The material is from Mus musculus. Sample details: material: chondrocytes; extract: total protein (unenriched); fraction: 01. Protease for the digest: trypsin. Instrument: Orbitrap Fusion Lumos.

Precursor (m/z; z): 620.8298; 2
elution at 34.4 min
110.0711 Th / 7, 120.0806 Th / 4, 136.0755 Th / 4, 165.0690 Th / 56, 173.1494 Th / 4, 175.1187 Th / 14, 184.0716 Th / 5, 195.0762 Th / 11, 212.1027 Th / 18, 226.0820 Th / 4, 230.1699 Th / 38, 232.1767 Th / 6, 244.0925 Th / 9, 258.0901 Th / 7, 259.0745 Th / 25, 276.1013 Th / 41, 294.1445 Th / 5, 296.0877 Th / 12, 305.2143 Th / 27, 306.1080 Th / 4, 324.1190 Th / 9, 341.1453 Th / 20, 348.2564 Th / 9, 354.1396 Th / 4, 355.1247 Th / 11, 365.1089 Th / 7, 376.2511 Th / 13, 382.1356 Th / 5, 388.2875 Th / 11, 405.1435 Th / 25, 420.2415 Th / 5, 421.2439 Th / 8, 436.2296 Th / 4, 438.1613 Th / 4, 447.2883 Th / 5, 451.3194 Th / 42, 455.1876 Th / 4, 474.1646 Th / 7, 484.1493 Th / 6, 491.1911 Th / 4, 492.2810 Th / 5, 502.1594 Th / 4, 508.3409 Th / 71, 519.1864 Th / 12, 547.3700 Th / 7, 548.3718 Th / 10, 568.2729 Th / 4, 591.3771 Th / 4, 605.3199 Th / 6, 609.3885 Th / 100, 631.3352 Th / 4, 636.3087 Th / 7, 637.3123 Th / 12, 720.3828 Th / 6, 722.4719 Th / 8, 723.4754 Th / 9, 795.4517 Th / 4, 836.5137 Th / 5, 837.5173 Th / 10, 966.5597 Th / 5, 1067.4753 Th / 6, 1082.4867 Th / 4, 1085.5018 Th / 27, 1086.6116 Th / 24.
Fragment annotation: 451.3194 [y1 +K[+304.2071]] | 508.3409 [y2 +G] | 609.3885 [y3 +T] | 722.4719 [y4 +I] | 836.5137 [y5 +N] | 276.1013 [b2 +M[+15.9949]Q] | 405.1435 [b3 +E] | 519.1864 [b4 +N] | 591.3771 [y3-H2O] | 212.1027 [b2-CH4SO] | 258.0901 [b2-H2O] | 259.0745 [b2-NH3] | 341.1453 [b3-CH4SO] | 455.1876 [b4-CH4SO] | 502.1594 [b4-NH3] | 568.2729 [b5-CH4SO] | 491.1911 [a4] | 226.0820 [internal EN-H2O] | 244.0925 [internal EN] | 305.2143 [tag ion]
Peptide matches:
- M[+15.9949]QENITGK[+304.2071] (99%)
Molecular formula: C45[13C]7H90N12[15N]2O18S
Monoisotopic mass: 1239.6454 Da
Error: -0.3 ppm
Explained intensity: 51%
Cleavages seen: 6 of 7
From protein: Ribosomal L1 domain-containing protein 1 (Rsl1d1, Q8BVY0)
Protein's organism: Mus musculus
Residues whose order the peaks leave open: M1-Q2